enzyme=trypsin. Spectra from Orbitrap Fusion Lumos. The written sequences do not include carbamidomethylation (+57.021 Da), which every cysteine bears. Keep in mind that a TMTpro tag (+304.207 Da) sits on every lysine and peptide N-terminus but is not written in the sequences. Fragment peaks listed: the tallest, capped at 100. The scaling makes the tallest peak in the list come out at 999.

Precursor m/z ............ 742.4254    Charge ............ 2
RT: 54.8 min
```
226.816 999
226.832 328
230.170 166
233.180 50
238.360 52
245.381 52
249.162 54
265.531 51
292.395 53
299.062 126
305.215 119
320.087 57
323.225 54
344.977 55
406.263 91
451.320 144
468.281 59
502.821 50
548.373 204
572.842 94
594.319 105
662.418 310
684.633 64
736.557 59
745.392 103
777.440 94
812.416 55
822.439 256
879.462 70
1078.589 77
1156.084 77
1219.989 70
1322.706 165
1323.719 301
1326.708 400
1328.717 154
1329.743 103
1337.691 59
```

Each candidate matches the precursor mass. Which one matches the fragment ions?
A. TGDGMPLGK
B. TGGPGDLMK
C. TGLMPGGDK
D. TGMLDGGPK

D
Matched b and y ions stand at 3 for A, 3 for B, 4 for C and 9 for D.

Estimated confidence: secure, 99%
Matched peaks:
m/z 451.320: y1
m/z 548.373: y2
m/z 662.418: y4
m/z 777.440: y5
m/z 1078.589: y8
m/z 406.263: b1
m/z 594.319: b3
m/z 822.439: b5
m/z 879.462: b6
m/z 305.215: cleaved tag